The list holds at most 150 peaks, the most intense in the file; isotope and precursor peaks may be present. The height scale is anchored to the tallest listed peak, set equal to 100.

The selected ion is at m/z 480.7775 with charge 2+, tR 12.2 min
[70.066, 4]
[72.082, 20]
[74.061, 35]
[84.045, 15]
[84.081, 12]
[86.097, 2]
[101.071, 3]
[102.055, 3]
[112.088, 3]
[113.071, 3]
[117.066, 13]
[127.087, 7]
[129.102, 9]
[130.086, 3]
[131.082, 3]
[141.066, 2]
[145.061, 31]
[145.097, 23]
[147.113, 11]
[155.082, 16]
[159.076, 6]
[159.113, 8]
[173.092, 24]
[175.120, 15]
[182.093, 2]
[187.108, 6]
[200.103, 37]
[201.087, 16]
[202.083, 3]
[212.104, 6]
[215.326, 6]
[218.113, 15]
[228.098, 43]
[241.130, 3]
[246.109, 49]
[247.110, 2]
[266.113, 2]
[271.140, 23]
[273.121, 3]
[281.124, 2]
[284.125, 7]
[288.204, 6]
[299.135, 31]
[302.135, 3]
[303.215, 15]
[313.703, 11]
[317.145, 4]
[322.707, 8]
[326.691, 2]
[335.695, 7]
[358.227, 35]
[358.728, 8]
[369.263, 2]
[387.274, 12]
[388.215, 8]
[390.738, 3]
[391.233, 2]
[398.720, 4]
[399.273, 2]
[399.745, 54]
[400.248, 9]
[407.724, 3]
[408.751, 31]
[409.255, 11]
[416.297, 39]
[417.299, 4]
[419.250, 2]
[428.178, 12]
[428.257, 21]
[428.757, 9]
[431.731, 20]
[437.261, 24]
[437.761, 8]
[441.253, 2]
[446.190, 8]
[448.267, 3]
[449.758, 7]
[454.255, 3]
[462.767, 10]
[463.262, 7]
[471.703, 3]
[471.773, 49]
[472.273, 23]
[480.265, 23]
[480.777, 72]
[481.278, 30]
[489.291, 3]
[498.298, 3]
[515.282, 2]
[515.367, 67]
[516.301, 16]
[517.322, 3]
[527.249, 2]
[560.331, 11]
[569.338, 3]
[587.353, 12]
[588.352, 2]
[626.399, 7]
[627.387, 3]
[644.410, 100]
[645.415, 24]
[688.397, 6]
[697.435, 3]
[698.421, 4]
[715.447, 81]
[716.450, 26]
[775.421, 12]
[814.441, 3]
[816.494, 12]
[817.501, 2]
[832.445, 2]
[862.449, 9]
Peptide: SGTAEVLRK (confidence 0.99)
Share of listed intensity explained: 78%; Bond coverage: 8 of 8; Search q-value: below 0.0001; Protein: Chaperone protein HtpG (htpG, Q0RIP0); Location: 105-113; Taxon: Frankia alni; Observed mass: 959.540 Da; Stretches of unproven order: none
Matched peaks:
| m/z | ion |
|---|---|
| 72.082 | imm. V |
| 74.061 | imm. T |
| 84.045 | imm. E-H2O |
| 84.081 | imm. K-NH3 |
| 86.097 | imm. L/I |
| 102.055 | imm. E |
| 112.088 | imm. R-NH3 |
| 117.066 | a2+ |
| 129.102 | y1-H2O+ |
| 130.086 | y1-NH3+ |
| 131.082 | int GT-CO |
| 141.066 | int GT-H2O |
| 145.061 | b2+ |
| 145.097 | int TA-CO |
| 147.113 | y1+ |
| 155.082 | int TA-H2O |
| 159.076 | int GT |
| 173.092 | int TA |
| 201.087 | int AE |
| 218.113 | a3+ |
| 228.098 | b3-H2O+ |
| 246.109 | b3+ |
| 247.110 | b3+ 13C |
| 284.125 | int TAE-H2O |
| 299.135 | b4-H2O+ |
| 302.135 | int TAE |
| 303.215 | y2+ |
| 313.703 | y5-H2O++ |
| 317.145 | b4+ |
| 322.707 | y5++ |
| 358.227 | y6++ |
| 358.728 | y6++ 13C |
| 369.263 | int VLR |
| 398.720 | b8-H2O++ |
| 399.273 | y3-NH3+ |
| 399.745 | y7-H2O++ |
| 400.248 | y7-H2O++ 13C |
| 407.724 | b8++ |
| 408.751 | y7++ |
| 409.255 | y7++ 13C |
| 416.297 | y3+ |
| 417.299 | y3+ 13C |
| 428.178 | b5-H2O+ |
| 428.257 | y8-H2O++ |
| 428.757 | y8-H2O++ 13C |
| 437.261 | y8++ |
| 437.761 | y8++ 13C |
| 446.190 | b5+ |
| 471.773 | p-H2O++ |
| 472.273 | p-H2O++ 13C |
| 480.777 | p++ |
| 481.278 | p++ 13C |
| 515.367 | y4+ |
| 527.249 | b6-H2O+ |
| 626.399 | y5-H2O+ |
| 627.387 | y5-NH3+ |
| 644.410 | y5+ |
| 645.415 | y5+ 13C |
| 697.435 | y6-H2O+ |
| 698.421 | y6-NH3+ |
| 715.447 | y6+ |
| 716.450 | y6+ 13C |
| 814.441 | b8+ |
| 816.494 | y7+ |
| 817.501 | y7+ 13C |
Likely co-fragmented peptide: VSSQAWKR, charge 2, m/z 481.26; its peaks: y1+ 175.120, b2+ 187.108, y3+ 489.291, y4+ 560.331, y6+ 775.421, y7+ 862.449

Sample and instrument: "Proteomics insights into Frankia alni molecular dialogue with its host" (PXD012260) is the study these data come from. The sample was sourced from Frankia alni ACN14a. Enzyme: trypsin. Source instrument: Q Exactive.